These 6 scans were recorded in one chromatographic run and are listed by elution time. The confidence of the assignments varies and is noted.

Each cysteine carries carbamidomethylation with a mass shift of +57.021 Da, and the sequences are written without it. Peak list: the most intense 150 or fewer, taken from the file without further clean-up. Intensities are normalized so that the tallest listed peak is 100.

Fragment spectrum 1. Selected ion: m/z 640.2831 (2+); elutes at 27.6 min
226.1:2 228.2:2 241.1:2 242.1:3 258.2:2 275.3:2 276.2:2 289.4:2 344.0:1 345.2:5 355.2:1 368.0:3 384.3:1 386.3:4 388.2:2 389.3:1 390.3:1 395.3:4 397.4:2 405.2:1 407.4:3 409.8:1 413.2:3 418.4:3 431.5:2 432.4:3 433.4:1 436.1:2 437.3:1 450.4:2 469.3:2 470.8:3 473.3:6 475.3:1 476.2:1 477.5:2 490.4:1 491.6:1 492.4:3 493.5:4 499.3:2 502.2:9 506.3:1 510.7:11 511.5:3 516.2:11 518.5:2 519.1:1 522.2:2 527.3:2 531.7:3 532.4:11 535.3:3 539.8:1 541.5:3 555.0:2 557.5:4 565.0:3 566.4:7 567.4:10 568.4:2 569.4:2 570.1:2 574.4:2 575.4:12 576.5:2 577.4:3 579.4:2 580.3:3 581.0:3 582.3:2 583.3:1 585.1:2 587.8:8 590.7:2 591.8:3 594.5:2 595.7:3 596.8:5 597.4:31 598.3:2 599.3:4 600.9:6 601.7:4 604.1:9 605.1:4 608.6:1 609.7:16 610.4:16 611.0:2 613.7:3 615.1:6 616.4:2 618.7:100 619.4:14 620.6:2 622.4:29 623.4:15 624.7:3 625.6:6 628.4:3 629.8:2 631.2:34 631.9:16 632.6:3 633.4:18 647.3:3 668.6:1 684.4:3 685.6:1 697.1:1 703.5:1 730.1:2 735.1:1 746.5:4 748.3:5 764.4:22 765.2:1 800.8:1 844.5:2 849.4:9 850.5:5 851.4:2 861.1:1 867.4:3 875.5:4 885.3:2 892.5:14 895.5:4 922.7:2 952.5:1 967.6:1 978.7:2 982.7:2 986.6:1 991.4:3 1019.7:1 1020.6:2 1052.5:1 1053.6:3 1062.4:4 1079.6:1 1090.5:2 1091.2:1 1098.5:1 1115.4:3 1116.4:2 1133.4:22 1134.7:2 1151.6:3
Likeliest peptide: [Carbamyl]-SEQQMTNEAAK
ID confidence: good, 85%
Chemical formula: C49H82N16O22S | Share of listed intensity explained: 25% | From protein: Coproheme decarboxylase (chdC, P39645) | Location: 2-12 | Precursor neutral mass: 1278.552 Da | Order taken from the database: none
Ion assignments:
- b2-H2O, 242.1
- b3, 388.2
- y4, 418.4
- y9(2+), 510.7
- b4, 516.2
- y5, 532.4
- y10(2+), 575.4
- precursor-H2O(2+), 631.2
- y6, 633.4
- b5, 647.3
- y7-H2O, 746.5
- b6, 748.3
- y7, 764.4
- y8, 892.5
- b8, 991.4
- y9, 1020.6
- b9, 1062.4
- b10, 1133.4

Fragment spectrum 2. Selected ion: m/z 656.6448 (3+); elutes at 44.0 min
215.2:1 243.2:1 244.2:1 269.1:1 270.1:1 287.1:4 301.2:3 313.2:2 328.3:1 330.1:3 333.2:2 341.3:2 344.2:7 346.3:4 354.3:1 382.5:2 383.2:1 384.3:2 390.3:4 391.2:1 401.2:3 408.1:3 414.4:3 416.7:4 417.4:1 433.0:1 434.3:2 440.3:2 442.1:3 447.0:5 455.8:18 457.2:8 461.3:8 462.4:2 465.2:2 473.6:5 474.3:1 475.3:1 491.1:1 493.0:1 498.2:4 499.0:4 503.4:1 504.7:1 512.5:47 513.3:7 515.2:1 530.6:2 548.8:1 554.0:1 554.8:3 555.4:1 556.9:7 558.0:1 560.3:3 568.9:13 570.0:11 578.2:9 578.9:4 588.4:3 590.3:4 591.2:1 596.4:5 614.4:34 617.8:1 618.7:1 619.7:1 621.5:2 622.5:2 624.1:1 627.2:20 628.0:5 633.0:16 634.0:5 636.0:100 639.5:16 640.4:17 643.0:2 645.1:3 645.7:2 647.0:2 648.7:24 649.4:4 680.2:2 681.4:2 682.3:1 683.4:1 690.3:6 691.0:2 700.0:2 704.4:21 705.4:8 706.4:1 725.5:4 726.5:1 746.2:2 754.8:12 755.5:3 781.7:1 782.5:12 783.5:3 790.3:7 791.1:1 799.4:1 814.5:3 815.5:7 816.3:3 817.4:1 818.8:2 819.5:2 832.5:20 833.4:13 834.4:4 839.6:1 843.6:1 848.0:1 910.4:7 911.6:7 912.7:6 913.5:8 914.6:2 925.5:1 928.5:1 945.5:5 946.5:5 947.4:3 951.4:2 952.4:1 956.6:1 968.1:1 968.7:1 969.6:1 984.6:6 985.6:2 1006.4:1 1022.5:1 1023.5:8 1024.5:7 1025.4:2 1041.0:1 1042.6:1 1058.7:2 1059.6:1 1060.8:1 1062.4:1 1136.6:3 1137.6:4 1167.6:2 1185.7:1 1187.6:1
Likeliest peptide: [Carbamyl]-AHHYQTELIQNEAGGEK
ID confidence: tentative, 50%
Precursor neutral mass: 1966.913 Da
Ion assignments:
- y4, 390.3
- y4 iso1, 391.2
- b7(2+), 455.8
- y5, 461.3
- y5 iso1, 462.4
- b8(2+), 512.5
- b9(2+), 568.9
- y6, 590.3
- y6 iso1, 591.2
- b10(2+), 633.0
- y12-H2O(2+), 636.0
- y12(2+), 645.1
- y7, 704.4
- y7 iso1, 705.4
- b12(2+), 754.8
- y8, 832.5
- y8 iso1, 833.4
- b7, 910.4
- y9, 945.5
- b8, 1023.5
- b9, 1136.6

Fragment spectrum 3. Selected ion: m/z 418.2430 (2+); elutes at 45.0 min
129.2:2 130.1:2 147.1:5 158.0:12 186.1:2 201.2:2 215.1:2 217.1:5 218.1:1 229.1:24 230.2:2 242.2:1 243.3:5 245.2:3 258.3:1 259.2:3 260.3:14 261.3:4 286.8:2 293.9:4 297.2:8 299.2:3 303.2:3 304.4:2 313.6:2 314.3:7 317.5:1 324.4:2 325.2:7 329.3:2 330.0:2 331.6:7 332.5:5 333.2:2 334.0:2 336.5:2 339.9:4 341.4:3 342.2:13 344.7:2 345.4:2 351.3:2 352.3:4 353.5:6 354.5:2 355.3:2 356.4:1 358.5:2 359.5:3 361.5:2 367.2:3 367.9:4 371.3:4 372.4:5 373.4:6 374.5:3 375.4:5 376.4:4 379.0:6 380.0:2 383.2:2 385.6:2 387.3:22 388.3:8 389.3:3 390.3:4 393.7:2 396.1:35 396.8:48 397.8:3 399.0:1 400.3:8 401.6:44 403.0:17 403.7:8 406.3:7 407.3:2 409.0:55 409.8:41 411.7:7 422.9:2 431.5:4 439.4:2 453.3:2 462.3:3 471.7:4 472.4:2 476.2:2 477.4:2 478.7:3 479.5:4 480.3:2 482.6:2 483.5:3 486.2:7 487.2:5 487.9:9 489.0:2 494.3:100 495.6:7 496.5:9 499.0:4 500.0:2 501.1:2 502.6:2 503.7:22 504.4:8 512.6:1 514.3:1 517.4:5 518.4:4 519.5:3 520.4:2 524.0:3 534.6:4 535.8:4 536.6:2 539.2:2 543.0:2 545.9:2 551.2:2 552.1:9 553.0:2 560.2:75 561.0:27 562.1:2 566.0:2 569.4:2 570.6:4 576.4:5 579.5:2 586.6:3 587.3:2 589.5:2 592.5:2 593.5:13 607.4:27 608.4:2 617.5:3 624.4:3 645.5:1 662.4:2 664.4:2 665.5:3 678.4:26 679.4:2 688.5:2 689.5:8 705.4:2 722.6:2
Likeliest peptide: [Carbamyl]-NALPHLK
ID confidence: good, 85%
Chemical formula: C37H62N12O10 | Share of listed intensity explained: 29% | From protein: Inositol 2-dehydrogenase/D-chiro-inositol 3-dehydrogenase (iolG, P26935) | Location: 202-208 | Precursor neutral mass: 834.471 Da | Order taken from the database: P4-H5
Ion assignments:
- y1, 147.1
- b1, 158.0
- b2, 229.1
- y2, 260.3
- b3-NH3, 325.2
- b3, 342.2
- precursor-H2O(2+), 409.0
- y4, 494.3
- b5, 576.4
- y5, 607.4
- y5 iso1, 608.4
- y6, 678.4
- y6 iso1, 679.4
- b6, 689.5

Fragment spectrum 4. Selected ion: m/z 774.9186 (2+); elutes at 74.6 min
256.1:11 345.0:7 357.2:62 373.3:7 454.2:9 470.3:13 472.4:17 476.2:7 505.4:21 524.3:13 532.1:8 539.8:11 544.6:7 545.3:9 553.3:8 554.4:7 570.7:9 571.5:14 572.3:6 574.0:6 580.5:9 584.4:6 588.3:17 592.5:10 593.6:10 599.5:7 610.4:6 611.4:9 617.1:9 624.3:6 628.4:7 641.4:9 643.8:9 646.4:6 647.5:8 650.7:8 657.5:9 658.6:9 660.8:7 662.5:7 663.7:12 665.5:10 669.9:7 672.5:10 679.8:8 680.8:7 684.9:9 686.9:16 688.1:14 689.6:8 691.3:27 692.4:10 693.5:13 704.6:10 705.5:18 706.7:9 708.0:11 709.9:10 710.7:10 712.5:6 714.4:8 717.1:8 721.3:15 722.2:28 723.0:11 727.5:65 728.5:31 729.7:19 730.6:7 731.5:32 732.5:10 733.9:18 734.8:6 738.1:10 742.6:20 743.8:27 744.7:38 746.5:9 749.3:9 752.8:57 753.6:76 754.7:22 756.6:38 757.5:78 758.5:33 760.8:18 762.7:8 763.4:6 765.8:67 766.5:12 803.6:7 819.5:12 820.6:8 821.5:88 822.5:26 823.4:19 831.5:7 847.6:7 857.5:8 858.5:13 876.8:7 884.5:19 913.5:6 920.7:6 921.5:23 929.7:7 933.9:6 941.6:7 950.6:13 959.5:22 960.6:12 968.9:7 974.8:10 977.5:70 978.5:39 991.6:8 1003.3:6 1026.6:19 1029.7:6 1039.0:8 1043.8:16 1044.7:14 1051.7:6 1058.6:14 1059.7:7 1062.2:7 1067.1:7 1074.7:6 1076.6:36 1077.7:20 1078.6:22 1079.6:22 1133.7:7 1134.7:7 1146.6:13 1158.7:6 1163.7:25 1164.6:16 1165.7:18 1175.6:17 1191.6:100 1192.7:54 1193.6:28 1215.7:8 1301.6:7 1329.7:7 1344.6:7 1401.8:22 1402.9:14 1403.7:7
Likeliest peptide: YAMRALDEQIPLK selected as M+1
ID confidence: firm, 99%
Chemical formula: C69H114N18O20S | Share of listed intensity explained: 25% | From protein: Maltose-6'-phosphate glucosidase (glvA, P54716) | Location: 92-104 | Precursor neutral mass: 1547.823 Da (M+1 peak) | Order taken from the database: Y1-A2, M3-R4, A5-D7, E8-Q9, P11-L12
Ion assignments:
- y3, 357.2
- y4, 470.3
- y11(2+), 657.5
- y6, 727.5
- y6 iso1, 728.5
- precursor-H2O(2+), 765.8
- b7, 821.5
- b7 iso1, 822.5
- y9, 1026.6
- b9, 1078.6
- y10-NH3, 1165.7
- b10, 1191.6
- b10 iso1, 1192.7
- b12, 1401.8
- b12 iso1, 1402.9

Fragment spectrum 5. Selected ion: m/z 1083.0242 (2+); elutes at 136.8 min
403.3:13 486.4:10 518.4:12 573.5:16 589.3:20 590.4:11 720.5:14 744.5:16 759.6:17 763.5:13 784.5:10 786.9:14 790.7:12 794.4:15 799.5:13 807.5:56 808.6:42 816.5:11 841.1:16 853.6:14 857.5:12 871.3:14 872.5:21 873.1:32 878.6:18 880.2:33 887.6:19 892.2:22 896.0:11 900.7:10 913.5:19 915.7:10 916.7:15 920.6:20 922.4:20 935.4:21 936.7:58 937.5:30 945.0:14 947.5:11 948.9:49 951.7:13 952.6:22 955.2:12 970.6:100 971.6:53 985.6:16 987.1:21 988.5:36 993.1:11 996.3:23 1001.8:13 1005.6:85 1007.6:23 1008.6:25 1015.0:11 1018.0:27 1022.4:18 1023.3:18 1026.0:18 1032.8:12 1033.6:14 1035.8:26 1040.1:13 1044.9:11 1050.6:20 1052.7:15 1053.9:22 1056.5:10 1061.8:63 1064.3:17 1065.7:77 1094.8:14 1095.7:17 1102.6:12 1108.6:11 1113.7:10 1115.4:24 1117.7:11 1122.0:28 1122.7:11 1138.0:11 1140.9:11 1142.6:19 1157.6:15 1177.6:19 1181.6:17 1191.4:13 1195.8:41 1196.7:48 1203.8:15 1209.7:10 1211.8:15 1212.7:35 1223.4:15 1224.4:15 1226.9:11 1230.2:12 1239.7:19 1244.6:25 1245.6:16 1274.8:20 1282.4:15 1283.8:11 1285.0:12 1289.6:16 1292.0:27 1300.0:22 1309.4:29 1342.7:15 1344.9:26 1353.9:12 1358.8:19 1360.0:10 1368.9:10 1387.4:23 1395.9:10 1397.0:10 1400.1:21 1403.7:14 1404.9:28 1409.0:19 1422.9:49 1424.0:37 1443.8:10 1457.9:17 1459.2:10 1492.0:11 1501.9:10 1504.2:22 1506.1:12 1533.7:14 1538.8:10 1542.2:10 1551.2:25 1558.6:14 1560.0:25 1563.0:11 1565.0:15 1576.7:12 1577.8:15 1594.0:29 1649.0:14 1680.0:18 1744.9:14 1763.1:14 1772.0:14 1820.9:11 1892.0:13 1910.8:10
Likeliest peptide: [Carbamyl]-ILSESGLNITSAESMADGAQK
ID confidence: good, 85%
Chemical formula: C88H149N25O36S | Share of listed intensity explained: 23% | From protein: Succinate--CoA ligase [ADP-forming] subunit beta (sucC, P80886) | Location: 360-380 | Precursor neutral mass: 2164.034 Da | Order taken from the database: I1-L2, S3-E4, G6-L7, M15-A16, G18-K21
Ion assignments:
- y4, 403.3
- b4, 486.4
- y5, 518.4
- b5, 573.5
- y7, 720.5
- y8, 807.5
- b8, 857.5
- y9, 936.7
- y9 iso1, 937.5
- y19(2+), 948.9
- b9, 970.6
- b9 iso1, 971.6
- y10, 1007.6
- y11, 1094.8
- y12, 1195.8
- b12-H2O, 1211.8
- b13, 1358.8
- b13 iso1, 1360.0
- y14, 1422.9
- y14 iso1, 1424.0
- y17, 1680.0
- b17-H2O, 1744.9
- b17, 1763.1

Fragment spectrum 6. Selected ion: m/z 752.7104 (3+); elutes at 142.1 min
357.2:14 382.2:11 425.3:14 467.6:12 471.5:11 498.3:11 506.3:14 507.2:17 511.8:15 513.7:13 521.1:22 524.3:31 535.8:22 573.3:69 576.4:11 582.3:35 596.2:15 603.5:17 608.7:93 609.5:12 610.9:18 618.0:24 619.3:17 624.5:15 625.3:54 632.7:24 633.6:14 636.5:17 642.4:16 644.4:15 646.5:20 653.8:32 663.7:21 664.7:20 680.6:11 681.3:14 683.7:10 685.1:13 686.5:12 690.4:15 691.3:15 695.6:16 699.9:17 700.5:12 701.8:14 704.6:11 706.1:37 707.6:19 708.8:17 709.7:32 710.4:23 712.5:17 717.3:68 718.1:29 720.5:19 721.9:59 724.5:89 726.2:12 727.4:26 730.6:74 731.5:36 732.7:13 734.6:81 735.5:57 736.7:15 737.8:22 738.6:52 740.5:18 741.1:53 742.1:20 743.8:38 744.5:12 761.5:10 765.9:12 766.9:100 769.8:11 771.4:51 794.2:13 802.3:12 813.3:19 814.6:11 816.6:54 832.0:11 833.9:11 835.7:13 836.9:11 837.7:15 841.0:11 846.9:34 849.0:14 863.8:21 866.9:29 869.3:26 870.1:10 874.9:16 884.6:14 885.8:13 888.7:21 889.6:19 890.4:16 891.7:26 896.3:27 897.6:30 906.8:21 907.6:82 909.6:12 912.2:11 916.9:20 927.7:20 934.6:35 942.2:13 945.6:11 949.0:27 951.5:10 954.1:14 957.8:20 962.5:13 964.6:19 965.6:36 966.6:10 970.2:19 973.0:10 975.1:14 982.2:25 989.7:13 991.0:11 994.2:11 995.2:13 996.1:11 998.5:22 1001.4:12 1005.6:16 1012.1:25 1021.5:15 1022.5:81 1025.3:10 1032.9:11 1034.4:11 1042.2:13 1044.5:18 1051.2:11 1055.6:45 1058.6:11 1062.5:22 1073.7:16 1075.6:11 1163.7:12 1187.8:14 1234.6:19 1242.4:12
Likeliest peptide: [Carbamyl]-DELRDVYQTAGQLVTVYDK
ID confidence: tentative, 60%
Precursor neutral mass: 2255.109 Da
Ion assignments:
- y3, 425.3
- y4-H2O, 506.3
- y9(2+), 511.8
- y4, 524.3
- b9(2+), 582.3
- b10(2+), 618.0
- y5, 625.3
- b11(2+), 646.5
- y6, 724.5
- y13(2+), 743.8
- b13(2+), 766.9
- b6, 771.4
- b14(2+), 816.6
- b15(2+), 866.9
- b7, 934.6
- y8, 965.6
- y8 iso1, 966.6
- y9, 1022.5
- b8-H2O, 1044.5
- b18(2+), 1055.6
- b8, 1062.5
- b10, 1234.6

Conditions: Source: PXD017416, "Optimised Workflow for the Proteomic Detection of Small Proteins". Source organism: Bacillus subtilis subsp. subtilis str. 168. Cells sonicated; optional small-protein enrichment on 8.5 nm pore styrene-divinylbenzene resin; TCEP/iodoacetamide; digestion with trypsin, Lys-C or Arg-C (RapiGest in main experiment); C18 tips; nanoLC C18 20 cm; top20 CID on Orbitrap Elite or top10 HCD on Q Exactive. Digestion of the proteins employed trypsin. Method used for fragmentation: CID. Expect fragment mass errors of up to 0.5 m/z.